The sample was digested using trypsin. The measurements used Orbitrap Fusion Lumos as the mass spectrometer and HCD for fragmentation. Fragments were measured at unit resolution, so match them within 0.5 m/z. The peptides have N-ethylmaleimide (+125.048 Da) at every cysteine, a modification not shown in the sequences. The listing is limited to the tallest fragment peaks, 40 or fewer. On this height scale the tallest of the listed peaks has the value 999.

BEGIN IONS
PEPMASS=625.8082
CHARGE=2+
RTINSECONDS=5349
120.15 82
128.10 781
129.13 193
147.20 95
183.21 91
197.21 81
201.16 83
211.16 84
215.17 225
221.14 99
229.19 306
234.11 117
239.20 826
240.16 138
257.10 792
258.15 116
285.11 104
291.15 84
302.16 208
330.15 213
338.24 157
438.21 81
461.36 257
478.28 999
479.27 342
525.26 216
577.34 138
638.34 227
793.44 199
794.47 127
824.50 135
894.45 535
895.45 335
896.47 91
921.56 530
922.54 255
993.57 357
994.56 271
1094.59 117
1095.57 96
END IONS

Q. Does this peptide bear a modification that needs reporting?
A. No modifications to list.

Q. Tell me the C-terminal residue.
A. Lysine [K].

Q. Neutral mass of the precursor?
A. Evaluating 2 × (m/z − 1.00728) gives 1249.602 Da.

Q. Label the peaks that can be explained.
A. 147.20 -> y1 +K; 234.11 -> y2 +S; 291.15 -> y3 +G; 438.21 -> y4 +F; 525.26 -> y5 +S; 638.34 -> y6 +I; 824.50 -> y8 +SV; 921.56 -> y9 +P; 461.36 -> y9^2; 330.15 -> b2 +CT; 201.16 -> a1; 302.16 -> a2; 120.15 -> immonium F; 922.54 -> y9 isotope

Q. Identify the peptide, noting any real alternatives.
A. CTPSVISFGSK - very strong, 99%

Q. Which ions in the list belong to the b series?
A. b2.

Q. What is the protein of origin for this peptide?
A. Heat shock protein 105 kDa (HSPH1, Q92598, Homo sapiens), residues 34 to 44; the same sequence is also encoded elsewhere (other genes: 1).

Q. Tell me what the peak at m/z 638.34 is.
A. For m/z 638.34, the assignment is y6: the last 6 residues (ISFGSK), charge 1+.

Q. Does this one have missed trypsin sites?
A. No missed cleavages.